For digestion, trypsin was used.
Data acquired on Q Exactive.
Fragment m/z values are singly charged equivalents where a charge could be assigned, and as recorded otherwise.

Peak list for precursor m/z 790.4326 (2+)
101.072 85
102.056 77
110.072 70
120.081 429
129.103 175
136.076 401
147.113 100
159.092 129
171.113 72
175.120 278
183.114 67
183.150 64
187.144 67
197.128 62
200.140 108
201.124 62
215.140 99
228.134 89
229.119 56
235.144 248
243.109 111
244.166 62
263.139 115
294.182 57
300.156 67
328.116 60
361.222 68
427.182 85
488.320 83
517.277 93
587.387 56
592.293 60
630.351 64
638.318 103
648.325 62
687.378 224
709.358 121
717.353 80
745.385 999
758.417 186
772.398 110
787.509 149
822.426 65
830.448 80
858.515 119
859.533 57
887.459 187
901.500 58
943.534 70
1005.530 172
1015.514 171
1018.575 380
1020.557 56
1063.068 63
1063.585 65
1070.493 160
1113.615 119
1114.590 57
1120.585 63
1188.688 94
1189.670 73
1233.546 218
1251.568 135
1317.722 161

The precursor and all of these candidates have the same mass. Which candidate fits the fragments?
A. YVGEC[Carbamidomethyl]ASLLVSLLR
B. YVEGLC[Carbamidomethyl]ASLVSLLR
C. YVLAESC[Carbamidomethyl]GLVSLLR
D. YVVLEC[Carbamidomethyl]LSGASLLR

It's B: YVEGLC[Carbamidomethyl]ASLVSLLR.

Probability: 0.99
Fragment ions:
102.056 → E immonium
136.076 → Y immonium
175.120 → y1
235.144 → a2
263.139 → b2
300.156 → int. EGL
488.320 → y4
587.387 → y5
787.509 → y7
1018.575 → y9
1188.688 → y11
1317.722 → y12